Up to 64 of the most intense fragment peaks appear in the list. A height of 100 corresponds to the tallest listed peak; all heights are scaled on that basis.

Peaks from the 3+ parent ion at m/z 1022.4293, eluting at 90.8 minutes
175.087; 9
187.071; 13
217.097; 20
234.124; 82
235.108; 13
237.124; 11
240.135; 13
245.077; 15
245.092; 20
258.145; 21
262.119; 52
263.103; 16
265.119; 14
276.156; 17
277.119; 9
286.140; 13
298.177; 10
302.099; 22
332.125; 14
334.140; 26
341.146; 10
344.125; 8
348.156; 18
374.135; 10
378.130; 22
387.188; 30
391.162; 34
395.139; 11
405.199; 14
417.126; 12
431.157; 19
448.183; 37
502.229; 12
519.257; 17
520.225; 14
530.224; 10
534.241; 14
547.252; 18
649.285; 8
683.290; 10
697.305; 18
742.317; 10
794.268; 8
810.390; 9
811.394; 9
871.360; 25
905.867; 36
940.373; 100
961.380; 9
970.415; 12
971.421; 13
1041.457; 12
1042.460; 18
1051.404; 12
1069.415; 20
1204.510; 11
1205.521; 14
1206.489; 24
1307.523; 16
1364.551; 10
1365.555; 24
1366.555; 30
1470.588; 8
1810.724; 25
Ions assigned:
187.07 internal EG
234.12 a2
237.12 internal TY-CO
245.08 internal DE
245.09 b2-NH3
258.15 y2-H2O
262.12 b2
265.12 internal TY
276.16 y2
277.12 internal FE
286.14 internal EGV
334.14 internal FEG
341.15 internal PEN
374.14 b3-NH3
387.19 y3-H2O
391.16 b3
405.20 y3
431.16 b4-NH3
448.18 b4
519.26 a5
520.23 y4
530.22 b5-NH3
547.25 b5
683.29 y5
742.32 internal PENYTH
794.27 internal PC[Carbamidomethyl]YDEE
905.87 y14++
940.37 y7
961.38 y15-H2O++
1051.40 y8-H2O
1069.42 y8
1307.52 y10
1470.59 y11
1810.72 y14
Rank 1: NFEGVITTYTEPENYTHEPC[Carbamidomethyl]YDEEK
Reliability: 0.90
Competing matches: none found
PTMs: carbamidomethylation on C20
Chemical formula: C134H189N31O50S
Precursor mass error: -8.5 ppm
Cleavages seen: 13 of 24
From protein: L-lysine 2,3-aminomutase (kamA, Q8RHX4)
Precursor neutral mass: 3064.266 Da
Residues whose order the peaks leave open: N1-F2, I6-E11, P12-N14, T16-H17, P19-C20, E24-K25

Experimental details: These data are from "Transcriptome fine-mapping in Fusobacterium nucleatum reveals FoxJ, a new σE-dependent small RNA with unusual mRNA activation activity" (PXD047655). Sample source (organism): Fusobacterium nucleatum subsp. nucleatum ATCC 23726. Conditions of this sample: strain: ATCC 23726; material: cells; genome: NZ_CP028109.1. Proteins were cut into peptides with trypsin. MS instrument: Orbitrap Fusion | fragmentation: HCD.